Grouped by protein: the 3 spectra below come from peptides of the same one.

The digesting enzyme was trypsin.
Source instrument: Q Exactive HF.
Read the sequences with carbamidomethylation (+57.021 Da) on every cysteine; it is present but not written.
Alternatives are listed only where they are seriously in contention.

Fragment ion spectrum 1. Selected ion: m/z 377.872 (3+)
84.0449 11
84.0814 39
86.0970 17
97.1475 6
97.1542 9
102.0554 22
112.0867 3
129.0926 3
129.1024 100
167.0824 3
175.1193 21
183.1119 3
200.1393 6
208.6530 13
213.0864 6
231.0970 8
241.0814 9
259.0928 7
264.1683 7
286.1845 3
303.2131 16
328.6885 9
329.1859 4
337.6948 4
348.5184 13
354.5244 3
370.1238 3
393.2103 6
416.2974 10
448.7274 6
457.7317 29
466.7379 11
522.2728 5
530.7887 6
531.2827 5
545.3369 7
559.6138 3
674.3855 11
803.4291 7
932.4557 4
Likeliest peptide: AKEEEELKR
Estimated probability: 99%
Identified fragments:
m/z 84.0449: imm E-H2O
m/z 84.0814: imm K-NH3
m/z 86.0970: imm L/I
m/z 102.0554: imm E
m/z 112.0867: imm R-NH3
m/z 175.1193: y1+
m/z 183.1119: b2-NH3+
m/z 200.1393: b2+
m/z 208.6530: y3++
m/z 231.0970: int(EE-CO)
m/z 241.0814: int(EE-H2O)
m/z 259.0928: int(EE)
m/z 264.1683: y4-H2O++
m/z 286.1845: y2-NH3+
m/z 303.2131: y2+
m/z 328.6885: y5-H2O++
m/z 329.1859: b3+
m/z 337.6948: y5++
m/z 393.2103: y6-H2O++
m/z 416.2974: y3+
m/z 457.7317: y7-H2O++
m/z 466.7379: y7++
m/z 522.2728: y8-NH3++
m/z 530.7887: y8++
m/z 545.3369: y4+
m/z 674.3855: y5+
m/z 803.4291: y6+
m/z 932.4557: y7+

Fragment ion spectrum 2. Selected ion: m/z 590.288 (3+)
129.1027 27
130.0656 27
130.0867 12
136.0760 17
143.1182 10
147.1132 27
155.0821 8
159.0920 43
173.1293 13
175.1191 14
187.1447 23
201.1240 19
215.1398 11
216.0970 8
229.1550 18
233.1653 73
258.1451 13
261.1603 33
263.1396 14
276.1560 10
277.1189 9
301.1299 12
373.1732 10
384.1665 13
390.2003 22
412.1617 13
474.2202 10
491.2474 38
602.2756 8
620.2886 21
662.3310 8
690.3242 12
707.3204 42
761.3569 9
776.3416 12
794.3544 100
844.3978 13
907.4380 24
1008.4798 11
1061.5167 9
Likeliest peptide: LFEGGWATLSSETNEK
Estimated probability: 99%
Identified fragments:
m/z 129.1027: y1-H2O+
m/z 130.0656: y2-NH3++
m/z 130.0867: y1-NH3+
m/z 147.1132: y1+
m/z 159.0920: imm W
m/z 173.1293: int(LS-CO)
m/z 187.1447: int(TL-CO)
m/z 201.1240: int(LS)
m/z 215.1398: int(TL)
m/z 216.0970: int(TN)
m/z 233.1653: a2+
m/z 258.1451: y2-H2O+
m/z 261.1603: b2+
m/z 276.1560: y2+
m/z 277.1189: int(FE)
m/z 301.1299: int(GGW)
m/z 373.1732: y3-NH3+
m/z 390.2003: b3+
m/z 474.2202: y4-NH3+
m/z 491.2474: y4+
m/z 602.2756: y5-H2O+
m/z 620.2886: y5+
m/z 662.3310: a6+
m/z 690.3242: b6+
m/z 707.3204: y6+
m/z 761.3569: b7+
m/z 776.3416: y7-H2O+
m/z 794.3544: y7+
m/z 844.3978: b8-H2O+
m/z 907.4380: y8+
m/z 1008.4798: y9+
m/z 1061.5167: y10-H2O+

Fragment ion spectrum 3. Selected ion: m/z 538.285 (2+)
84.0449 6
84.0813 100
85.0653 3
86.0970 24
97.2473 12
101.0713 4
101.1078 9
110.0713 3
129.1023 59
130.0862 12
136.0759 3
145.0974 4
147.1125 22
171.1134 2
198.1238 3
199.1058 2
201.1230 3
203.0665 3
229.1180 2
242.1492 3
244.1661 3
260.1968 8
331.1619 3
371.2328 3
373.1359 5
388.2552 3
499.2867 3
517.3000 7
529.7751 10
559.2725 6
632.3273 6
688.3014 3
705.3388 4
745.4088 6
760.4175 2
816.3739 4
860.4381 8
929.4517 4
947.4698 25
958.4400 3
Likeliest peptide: KSDLDEQLK
Estimated probability: 99%
Identified fragments:
m/z 84.0449: imm E-H2O
m/z 84.0813: imm K-NH3
m/z 86.0970: imm L/I
m/z 101.0713: imm Q
m/z 101.1078: a1+
m/z 129.1023: y1-H2O+
m/z 130.0862: y1-NH3+
m/z 147.1125: y1+
m/z 198.1238: b2-H2O+
m/z 199.1058: b2-NH3+
m/z 201.1230: int(DL-CO)
m/z 203.0665: int(SD)
m/z 229.1180: int(DL)
m/z 242.1492: int(QL)
m/z 260.1968: y2+
m/z 331.1619: b3+
m/z 371.2328: y3-NH3+
m/z 373.1359: int(DEQ)
m/z 388.2552: y3+
m/z 499.2867: y4-H2O+
m/z 517.3000: y4+
m/z 529.7751: precursor-NH3++
m/z 559.2725: b5+
m/z 632.3273: y5+
m/z 745.4088: y6+
m/z 816.3739: b7+
m/z 860.4381: y7+
m/z 929.4517: b8+
m/z 947.4698: y8+

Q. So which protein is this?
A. TnT (TpnT, A0A7D5FZP1, Locusta migratoria).

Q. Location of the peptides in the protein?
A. KSDLDEQLK (44-52), AKEEEELKR (63-71), LFEGGWATLSSETNEK (282-297).

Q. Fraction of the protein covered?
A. A total of 34 of 384 residues (9%).